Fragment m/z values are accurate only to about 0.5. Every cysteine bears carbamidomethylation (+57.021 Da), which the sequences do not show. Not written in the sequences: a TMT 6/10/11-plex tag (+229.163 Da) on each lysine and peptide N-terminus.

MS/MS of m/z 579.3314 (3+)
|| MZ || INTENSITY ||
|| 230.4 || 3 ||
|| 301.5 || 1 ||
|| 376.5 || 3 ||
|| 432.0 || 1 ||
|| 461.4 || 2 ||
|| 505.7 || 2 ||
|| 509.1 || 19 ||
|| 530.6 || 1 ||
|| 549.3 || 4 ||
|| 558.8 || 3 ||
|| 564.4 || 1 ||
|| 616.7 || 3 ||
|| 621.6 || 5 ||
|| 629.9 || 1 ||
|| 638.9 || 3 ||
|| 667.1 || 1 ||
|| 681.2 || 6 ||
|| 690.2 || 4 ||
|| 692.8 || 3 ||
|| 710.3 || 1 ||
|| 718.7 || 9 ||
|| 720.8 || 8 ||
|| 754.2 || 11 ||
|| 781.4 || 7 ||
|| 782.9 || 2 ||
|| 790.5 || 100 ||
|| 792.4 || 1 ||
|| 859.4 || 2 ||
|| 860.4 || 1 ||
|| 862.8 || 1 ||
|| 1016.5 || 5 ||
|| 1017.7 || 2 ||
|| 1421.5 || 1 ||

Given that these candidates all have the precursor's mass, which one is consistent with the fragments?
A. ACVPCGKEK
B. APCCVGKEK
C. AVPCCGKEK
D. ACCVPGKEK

Select D (ACCVPGKEK). A count of matched b and y ions gives 9 for A, 9 for B, 8 for C and 14 for D.

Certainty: firm, 99%
Fragment assignments:
y1 376.5
y2 505.7
y3 862.8
y5²⁺ 509.1
y6²⁺ 558.8
y8²⁺ 718.7
b1 301.5
b2 461.4
b3 621.6
b4 720.8
b7²⁺ 616.7
b8²⁺ 681.2